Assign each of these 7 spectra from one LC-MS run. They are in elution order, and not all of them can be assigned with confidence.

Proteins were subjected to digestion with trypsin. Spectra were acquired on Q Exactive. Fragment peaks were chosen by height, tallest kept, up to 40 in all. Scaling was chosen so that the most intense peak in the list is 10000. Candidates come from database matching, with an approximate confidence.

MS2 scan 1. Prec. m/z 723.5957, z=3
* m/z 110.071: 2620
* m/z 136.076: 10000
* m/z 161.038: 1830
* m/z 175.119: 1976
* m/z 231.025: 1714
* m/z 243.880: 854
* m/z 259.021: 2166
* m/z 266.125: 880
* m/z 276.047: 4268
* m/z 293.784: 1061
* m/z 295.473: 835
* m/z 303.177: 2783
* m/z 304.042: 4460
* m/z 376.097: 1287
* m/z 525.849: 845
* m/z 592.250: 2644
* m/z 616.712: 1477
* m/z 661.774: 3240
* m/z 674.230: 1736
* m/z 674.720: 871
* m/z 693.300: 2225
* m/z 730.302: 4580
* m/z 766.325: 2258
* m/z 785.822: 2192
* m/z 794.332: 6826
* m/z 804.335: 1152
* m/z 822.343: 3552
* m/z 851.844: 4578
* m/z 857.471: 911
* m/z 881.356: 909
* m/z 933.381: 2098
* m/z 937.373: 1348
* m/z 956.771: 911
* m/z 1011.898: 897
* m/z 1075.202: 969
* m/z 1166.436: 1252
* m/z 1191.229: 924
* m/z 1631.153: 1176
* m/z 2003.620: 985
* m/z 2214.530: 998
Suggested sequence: no reliable match
Measured neutral mass: 2167.765 Da

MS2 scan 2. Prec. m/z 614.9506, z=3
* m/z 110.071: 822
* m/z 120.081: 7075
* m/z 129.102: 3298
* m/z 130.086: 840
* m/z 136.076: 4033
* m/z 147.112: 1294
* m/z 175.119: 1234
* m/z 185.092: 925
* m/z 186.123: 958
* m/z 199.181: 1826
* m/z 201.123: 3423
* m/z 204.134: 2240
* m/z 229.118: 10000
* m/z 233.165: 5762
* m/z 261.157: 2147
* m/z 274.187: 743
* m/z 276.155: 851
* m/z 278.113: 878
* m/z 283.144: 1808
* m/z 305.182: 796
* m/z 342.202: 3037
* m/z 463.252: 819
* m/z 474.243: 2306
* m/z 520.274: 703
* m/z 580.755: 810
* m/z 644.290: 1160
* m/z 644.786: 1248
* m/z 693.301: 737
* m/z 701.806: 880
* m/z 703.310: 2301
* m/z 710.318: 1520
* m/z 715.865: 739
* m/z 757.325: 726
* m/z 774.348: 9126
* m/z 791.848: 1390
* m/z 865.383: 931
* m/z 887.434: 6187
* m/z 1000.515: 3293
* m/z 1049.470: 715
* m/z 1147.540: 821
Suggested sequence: IFYNQQNH[Carbamidomethyl]YDGTTGK
Confidence: 0.50
Close rivals: IFYNQQNHYD[Carbamidomethyl]GTTGK (prob. 0.20)
Too few site-determining ions to place the modification firmly.
Measured neutral mass: 1841.830 Da
Fragment matches, assuming the first: 110.071 Imm-H, 120.081 Imm-F, 129.102 y1-H2O, 130.086 y1-NH3, 136.076 Imm-Y, 147.112 y1, 186.123 y2-H2O, 204.134 y2, 233.165 a2, 261.157 b2, 305.182 y3, 463.252 y5, 580.755 y10-NH3++, 644.290 y11-H2O++, 644.786 y11-NH3++, 701.806 y12-NH3++, 710.318 y12++, 791.848 y13++, 865.383 y14++, 1049.470 y9

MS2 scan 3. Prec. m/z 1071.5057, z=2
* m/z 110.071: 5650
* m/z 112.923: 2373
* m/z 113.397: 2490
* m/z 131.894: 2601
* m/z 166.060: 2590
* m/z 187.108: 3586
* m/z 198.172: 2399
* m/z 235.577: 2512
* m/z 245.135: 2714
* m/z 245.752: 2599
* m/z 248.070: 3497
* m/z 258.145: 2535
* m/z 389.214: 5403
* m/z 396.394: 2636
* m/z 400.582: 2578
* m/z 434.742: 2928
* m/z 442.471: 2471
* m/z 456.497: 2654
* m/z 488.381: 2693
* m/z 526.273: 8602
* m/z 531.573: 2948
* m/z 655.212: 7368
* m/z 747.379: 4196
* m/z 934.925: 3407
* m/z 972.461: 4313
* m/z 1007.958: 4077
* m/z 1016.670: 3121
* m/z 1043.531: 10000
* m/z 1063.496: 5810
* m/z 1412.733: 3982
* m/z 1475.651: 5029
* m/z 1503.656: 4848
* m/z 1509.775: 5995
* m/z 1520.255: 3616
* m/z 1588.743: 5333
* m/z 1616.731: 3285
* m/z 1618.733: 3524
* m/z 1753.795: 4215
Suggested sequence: DVSC[Carbamidomethyl]GNPPQVENAIIHNQK with a sodium ion in place of a proton (+21.982 Da) (unlocalised)
Confidence: 0.40
Measured neutral mass: 2140.997 Da
Fragment matches: 110.071 Imm-H, 187.108 a2, 258.145 y2-NH3, 389.214 y3, 526.273 y4, 1412.733 y12, 1475.651 a14, 1503.656 b14, 1509.775 y13, 1588.743 a15, 1616.731 b15, 1753.795 b16

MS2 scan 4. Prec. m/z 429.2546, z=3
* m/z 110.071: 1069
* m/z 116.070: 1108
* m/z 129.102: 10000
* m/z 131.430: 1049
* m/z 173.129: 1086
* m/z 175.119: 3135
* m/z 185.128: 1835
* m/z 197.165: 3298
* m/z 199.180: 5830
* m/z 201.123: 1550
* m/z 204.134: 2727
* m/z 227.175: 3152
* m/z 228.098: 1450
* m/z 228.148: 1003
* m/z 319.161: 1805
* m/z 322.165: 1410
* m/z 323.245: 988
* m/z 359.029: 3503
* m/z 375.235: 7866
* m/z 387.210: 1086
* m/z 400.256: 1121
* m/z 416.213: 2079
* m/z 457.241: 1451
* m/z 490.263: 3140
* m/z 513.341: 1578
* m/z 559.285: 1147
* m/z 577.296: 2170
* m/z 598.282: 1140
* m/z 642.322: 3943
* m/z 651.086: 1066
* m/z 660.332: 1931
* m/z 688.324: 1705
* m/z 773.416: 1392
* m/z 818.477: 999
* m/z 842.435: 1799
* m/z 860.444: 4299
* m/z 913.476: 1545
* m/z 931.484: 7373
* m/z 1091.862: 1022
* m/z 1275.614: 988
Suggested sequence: KLIASLT[Dehydrated]SDSLR
Confidence: 0.85
Elemental formula: C56H100N16O18
Measured neutral mass: 1284.742 Da
Fragment matches: 173.129 int SL-CO, 175.119 y1, 185.128 int IA, 199.180 int LI-CO, 201.123 int SL, 227.175 int LI, 375.235 y3, 387.210 y7++, 457.241 y9-H2O++, 490.263 y4, 513.341 b5, 559.285 y5-H2O, 577.296 y5, 642.322 y6-H2O, 660.332 y6, 773.416 y7, 842.435 y8-H2O, 860.444 y8, 913.476 y9-H2O, 931.484 y9

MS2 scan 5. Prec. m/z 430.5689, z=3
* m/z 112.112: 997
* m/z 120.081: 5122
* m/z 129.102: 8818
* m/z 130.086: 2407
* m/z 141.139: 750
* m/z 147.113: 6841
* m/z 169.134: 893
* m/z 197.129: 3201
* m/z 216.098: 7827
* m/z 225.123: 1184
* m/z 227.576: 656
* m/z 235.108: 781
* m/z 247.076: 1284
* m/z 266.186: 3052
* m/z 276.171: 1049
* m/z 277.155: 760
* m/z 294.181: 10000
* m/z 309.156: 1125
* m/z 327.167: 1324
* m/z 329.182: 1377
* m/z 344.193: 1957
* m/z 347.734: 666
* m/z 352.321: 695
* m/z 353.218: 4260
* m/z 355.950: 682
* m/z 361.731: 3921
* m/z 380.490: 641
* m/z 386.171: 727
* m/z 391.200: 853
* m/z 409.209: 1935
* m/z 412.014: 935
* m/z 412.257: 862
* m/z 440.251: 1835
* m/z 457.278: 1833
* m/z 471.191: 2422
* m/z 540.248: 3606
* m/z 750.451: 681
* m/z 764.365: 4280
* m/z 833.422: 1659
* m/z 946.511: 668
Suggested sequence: KSQLPT[Dehydrated]IMDFK
Confidence: 0.75
Measured neutral mass: 1288.685 Da
Fragment matches: 120.081 Imm-F, 129.102 y1-H2O, 130.086 y1-NH3, 147.113 y1, 169.134 int T[Dehydrated]I-CO, 197.129 int T[Dehydrated]I, 216.098 int SQ, 247.076 int MD, 276.171 y2-H2O, 277.155 y2-NH3, 294.181 y2, 327.167 y5++, 329.182 int SQL, 344.193 b3, 391.200 y3-H2O, 409.209 y3, 440.251 b4-NH3, 457.278 b4, 540.248 y4, 750.451 b7, 833.422 y7, 946.511 y8

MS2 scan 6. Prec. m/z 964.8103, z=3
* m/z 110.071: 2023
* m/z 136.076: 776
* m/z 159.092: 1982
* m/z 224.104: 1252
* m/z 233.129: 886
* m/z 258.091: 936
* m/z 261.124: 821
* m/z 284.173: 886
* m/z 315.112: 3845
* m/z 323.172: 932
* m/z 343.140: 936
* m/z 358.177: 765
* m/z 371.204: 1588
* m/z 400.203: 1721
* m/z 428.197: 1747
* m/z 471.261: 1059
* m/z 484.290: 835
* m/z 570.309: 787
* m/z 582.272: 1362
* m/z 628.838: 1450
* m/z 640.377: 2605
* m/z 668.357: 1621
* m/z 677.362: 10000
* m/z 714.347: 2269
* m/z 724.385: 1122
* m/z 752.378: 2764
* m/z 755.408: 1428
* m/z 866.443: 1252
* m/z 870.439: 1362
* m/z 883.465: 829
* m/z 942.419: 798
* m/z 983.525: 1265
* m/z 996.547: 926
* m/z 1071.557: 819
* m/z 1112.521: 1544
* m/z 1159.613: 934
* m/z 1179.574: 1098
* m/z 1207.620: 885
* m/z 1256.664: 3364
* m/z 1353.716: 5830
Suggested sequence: WSSPPQC[Carbamidomethyl]VGLPC[Carbamidomethyl]GLPPYIQN[Deamidated]GVISHK
Confidence: 0.90
Elemental formula: C130H198N34O37S2
Measured neutral mass: 2891.409 Da
Fragment matches: 110.071 Imm-H, 136.076 Imm-Y, 159.092 Imm-W, 233.129 int PY-CO, 258.091 int PC[Carbamidomethyl], 261.124 int PY, 284.173 y2, 315.112 int PC[Carbamidomethyl]G, 323.172 int PPQ, 343.140 b3-H2O, 358.177 int PPY, 371.204 y3, 428.197 int GLPC[Carbamidomethyl], 471.261 int LPPY, 484.290 y4, 582.272 int PPQC[Carbamidomethyl]V, 628.838 y11++, 640.377 y6, 668.357 y12-H2O++, 677.362 y12++, 714.347 int PPYIQN[Deamidated], 755.408 y7, 866.443 y8-NH3, 883.465 y8, 942.419 b8, 996.547 y9, 1112.521 b10, 1159.613 y10, 1256.664 y11, 1353.716 y12

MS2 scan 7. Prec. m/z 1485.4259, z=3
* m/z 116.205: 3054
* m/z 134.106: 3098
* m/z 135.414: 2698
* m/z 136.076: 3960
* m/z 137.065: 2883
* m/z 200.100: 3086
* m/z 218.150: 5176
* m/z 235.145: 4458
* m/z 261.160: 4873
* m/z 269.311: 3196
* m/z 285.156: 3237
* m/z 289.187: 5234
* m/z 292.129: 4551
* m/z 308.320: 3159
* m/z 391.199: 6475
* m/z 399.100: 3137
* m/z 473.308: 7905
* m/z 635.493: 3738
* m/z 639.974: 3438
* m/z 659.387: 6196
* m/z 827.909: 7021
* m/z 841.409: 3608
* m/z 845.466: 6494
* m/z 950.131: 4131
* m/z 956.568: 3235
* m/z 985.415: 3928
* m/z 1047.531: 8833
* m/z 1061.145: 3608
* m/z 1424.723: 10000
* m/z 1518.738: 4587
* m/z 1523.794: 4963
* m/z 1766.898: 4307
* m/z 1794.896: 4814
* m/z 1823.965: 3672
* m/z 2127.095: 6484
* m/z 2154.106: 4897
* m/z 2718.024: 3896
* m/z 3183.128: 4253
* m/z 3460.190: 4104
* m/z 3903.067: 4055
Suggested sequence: VYQMDVQQELQRYLFLVGQVYN[Deamidated]TLVTYISDWWALAAK via the M+1 peak
Confidence: 0.55
Close rivals: VYQMDVQQELQRYLFLVGQVYNTLVTYISDWWALAAK via the M+2 peak (prob. 0.20); VYQMDVQQELQRYLFLVGQ[Deamidated]VYNTLVTYISDWWALAAK via the M+1 peak (prob. 0.10)
A deamidated peptide is hard to tell from a heavier isotope of the unmodified one.
Measured neutral mass: 4453.256 Da (M+1 peak)
Fragment matches, assuming the first: 136.076 Imm-Y, 218.150 y2, 235.145 a2, 261.160 int LF, 285.156 int VGQ, 289.187 y3, 292.129 int YQ, 391.199 b3, 473.308 y5, 659.387 y6, 841.409 b13++, 845.466 y7, 1047.531 y9, 1424.723 y12, 1518.738 b12, 1523.794 y13, 1766.898 a14, 1794.896 b14, 2154.106 b17